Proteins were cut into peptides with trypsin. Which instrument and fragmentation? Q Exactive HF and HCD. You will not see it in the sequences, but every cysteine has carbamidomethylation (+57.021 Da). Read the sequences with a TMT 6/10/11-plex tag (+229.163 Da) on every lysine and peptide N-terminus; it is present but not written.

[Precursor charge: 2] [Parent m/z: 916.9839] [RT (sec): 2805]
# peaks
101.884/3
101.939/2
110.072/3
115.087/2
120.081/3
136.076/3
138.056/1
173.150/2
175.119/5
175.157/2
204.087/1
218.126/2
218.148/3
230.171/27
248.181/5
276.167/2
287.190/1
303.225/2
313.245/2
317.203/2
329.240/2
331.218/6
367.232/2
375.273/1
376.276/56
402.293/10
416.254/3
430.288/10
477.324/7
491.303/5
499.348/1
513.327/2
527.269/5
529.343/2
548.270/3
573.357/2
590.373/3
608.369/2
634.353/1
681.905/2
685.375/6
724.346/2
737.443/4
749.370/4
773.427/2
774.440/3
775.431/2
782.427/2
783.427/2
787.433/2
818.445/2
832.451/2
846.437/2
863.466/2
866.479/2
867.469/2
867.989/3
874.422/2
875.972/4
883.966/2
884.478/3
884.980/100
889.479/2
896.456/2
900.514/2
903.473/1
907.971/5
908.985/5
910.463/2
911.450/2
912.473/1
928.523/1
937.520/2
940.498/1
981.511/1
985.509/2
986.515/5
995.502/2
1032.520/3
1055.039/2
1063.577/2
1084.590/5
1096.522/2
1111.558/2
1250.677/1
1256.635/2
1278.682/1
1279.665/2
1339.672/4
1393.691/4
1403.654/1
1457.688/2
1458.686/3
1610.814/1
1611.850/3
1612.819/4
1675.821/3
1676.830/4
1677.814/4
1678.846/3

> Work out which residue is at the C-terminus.
Lysine [K].

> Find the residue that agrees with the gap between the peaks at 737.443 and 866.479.
A residue mass of 129.043, that of glutamine (Q) with deamidation, matches the observed gap of 129.036.

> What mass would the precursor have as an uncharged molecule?
From (m/z − 1.00728) × 2 we get 1831.953 Da.

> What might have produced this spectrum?
TVM[+15.9949]GDFAQ[+0.9840]FVDK
Match confidence: secure

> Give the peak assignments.
376.28 -> y1, 491.30 -> y2, 590.37 -> y3, 737.44 -> y4, 866.48 -> y5, 937.52 -> y6, 1084.59 -> y7, 1256.64 -> y9, 1403.65 -> y10, 331.22 -> b1, 430.29 -> b2, 634.35 -> b4, 749.37 -> b5, 1096.52 -> b8, 1457.69 -> b11, 1339.67 -> y10-64, 513.33 -> b3-64, 685.38 -> b5-64, 903.47 -> b7-64, 1032.52 -> b8-64, 1393.69 -> b11-64, 303.23 -> a1, 402.29 -> a2, 884.98 -> parent-64^2+, 907.97 -> parent-18^2+, 120.08 -> immonium F, 230.17 -> tag ion, 1458.69 -> b11 iso1